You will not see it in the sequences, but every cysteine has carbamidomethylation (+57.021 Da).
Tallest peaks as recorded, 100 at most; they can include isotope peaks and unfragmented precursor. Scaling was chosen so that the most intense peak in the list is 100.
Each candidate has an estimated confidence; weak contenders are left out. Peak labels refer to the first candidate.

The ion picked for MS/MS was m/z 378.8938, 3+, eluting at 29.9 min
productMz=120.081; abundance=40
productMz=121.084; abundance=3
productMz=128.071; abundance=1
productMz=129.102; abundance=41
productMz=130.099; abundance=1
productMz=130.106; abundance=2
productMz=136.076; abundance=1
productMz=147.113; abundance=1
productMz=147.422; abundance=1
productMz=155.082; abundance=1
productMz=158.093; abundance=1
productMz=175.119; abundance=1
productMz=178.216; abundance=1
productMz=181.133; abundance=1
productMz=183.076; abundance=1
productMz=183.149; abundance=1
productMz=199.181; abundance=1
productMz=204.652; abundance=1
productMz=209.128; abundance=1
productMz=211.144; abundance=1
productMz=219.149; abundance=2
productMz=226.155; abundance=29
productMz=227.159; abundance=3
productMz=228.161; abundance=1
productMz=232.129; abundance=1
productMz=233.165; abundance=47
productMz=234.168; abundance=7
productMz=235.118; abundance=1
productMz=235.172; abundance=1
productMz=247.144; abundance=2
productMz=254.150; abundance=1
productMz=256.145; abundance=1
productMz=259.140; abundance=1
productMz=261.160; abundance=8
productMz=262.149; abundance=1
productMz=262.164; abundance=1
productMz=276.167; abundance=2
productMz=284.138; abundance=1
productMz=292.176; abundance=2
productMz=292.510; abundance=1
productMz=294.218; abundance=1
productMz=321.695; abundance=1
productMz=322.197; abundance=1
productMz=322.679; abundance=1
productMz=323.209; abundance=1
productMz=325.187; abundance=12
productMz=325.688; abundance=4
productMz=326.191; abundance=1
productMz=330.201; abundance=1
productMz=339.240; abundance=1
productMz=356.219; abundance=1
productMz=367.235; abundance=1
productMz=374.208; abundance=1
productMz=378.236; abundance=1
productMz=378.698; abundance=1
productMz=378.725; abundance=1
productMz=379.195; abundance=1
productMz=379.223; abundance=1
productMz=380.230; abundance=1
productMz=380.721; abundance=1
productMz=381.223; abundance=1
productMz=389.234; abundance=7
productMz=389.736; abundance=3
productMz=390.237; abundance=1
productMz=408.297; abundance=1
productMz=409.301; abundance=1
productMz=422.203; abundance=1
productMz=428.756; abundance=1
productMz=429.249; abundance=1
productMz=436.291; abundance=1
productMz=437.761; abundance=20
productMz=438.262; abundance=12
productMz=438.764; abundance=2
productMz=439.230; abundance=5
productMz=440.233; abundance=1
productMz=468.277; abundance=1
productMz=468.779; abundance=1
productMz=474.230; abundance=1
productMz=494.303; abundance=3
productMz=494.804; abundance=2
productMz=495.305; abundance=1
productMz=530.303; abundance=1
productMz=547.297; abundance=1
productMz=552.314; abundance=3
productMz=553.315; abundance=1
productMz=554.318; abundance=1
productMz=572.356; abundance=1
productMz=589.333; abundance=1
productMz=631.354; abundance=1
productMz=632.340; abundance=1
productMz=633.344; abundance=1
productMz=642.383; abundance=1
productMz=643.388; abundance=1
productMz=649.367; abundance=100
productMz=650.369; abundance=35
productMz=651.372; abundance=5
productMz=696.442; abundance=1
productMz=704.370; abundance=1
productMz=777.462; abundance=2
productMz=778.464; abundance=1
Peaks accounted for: [(175.119, "y1"), (276.167, "y2"), (439.230, "y3"), (552.314, "y4"), (649.367, "y5"), (325.187, "y5++"), (777.462, "y6"), (389.234, "y6++"), (437.761, "y7++"), (292.176, "y7+++"), (494.303, "y8++"), (261.160, "b2"), (696.442, "b6"), (158.093, "y1-NH3"), (259.140, "y2-NH3"), (422.203, "y3-NH3"), (631.354, "y5-H2O"), (632.340, "y5-NH3"), (380.721, "y6-NH3++"), (428.756, "y7-H2O++"), (429.249, "y7-NH3++"), (233.165, "a2"), (183.149, "internal-LP-CO"), (211.144, "internal-LP"), (226.155, "internal-PK"), (323.209, "internal-PKP"), (339.240, "internal-LPK"), (374.208, "internal-PLY"), (436.291, "internal-LPKP"), (120.081, "immonium F"), (136.076, "immonium Y"), (121.084, "immonium F 13C"), (227.159, "internal-PK 13C"), (228.161, "internal-PK 13C2"), (234.168, "a2 13C"), (235.172, "a2 13C2"), (262.164, "b2 13C"), (292.510, "y7+++ 13C"), (325.688, "y5++ 13C"), (326.191, "y5++ 13C2"), (381.223, "y6-NH3++ 13C"), (389.736, "y6++ 13C"), (390.237, "y6++ 13C2"), (438.262, "y7++ 13C"), (438.764, "y7++ 13C2"), (440.233, "y3 13C"), (494.804, "y8++ 13C"), (495.305, "y8++ 13C2"), (553.315, "y4 13C"), (554.318, "y4 13C2"), (633.344, "y5-NH3 13C"), (650.369, "y5 13C"), (651.372, "y5 13C2"), (778.464, "y6 13C")]
Candidate sequences:
* FLPKPLYTR, very strong, 99%
PTMs: none | Chemical formula: C56H87N13O12 | Mass error: -0.1 ppm | Share of listed intensity explained: 86% | Measured neutral mass: 1133.660 Da | Residues whose order the peaks leave open: none

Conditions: Sample conditions: run type: standard. The data were collected using HCD fragmentation. Origin: chemical peptide synthesis.